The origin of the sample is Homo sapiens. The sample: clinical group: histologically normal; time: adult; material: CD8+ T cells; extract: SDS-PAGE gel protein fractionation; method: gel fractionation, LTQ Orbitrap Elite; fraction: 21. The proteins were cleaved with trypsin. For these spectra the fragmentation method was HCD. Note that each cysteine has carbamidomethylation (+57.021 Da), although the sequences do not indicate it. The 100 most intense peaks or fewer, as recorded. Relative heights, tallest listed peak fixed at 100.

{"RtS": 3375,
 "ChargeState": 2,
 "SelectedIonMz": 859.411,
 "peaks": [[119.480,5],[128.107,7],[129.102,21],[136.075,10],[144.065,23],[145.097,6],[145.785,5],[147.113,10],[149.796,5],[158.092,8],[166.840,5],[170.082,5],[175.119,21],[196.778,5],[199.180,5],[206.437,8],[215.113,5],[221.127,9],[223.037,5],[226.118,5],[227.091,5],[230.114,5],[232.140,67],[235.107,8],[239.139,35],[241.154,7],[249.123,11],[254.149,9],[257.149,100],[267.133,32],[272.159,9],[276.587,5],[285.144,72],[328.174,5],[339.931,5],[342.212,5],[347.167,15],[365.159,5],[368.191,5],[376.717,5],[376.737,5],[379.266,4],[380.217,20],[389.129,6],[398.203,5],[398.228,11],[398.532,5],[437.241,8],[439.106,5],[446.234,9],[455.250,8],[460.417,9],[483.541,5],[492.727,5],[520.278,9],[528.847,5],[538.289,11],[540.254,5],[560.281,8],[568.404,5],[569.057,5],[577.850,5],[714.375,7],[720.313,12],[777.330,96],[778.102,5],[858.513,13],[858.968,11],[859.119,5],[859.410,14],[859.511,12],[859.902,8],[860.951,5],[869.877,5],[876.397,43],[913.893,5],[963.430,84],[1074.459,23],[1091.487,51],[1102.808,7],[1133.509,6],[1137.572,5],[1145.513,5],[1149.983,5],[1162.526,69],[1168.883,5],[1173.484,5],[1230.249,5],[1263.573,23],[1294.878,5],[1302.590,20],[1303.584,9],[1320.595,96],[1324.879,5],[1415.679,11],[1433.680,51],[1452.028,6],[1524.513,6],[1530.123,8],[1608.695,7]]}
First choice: [Acetyl]-EILGTAQSVGCNVDGR
Estimated probability: 99%
Intensity explained: 70%
Cleavages seen: 14 of 15
Precursor neutral mass: 1716.807 Da
Order not fixed by the main ion series: E1-I2
Fragment annotation: 144.065 is a1, 158.092 is y1-NH3, 175.119 is y1, 215.113 is y2-NH3, 230.114 is int. GTA, 232.140 is y2, 254.149 is int. LGT-H2O, 257.149 is a2, 267.133 is b2-H2O, 272.159 is int. LGT, 285.144 is b2, 347.167 is y3, 380.217 is b3-H2O, 398.228 is b3, 437.241 is b4-H2O, 446.234 is y4, 455.250 is b4, 538.289 is b5-H2O, 560.281 is y5, 720.313 is y6, 777.330 is y7, 859.410 is p^2, 876.397 is y8, 963.430 is y9, 1074.459 is y10-NH3, 1091.487 is y10, 1162.526 is y11, 1263.573 is y12, 1302.590 is y13-H2O, 1303.584 is y13-H2O iso1, 1320.595 is y13, 1415.679 is y14-H2O, 1433.680 is y14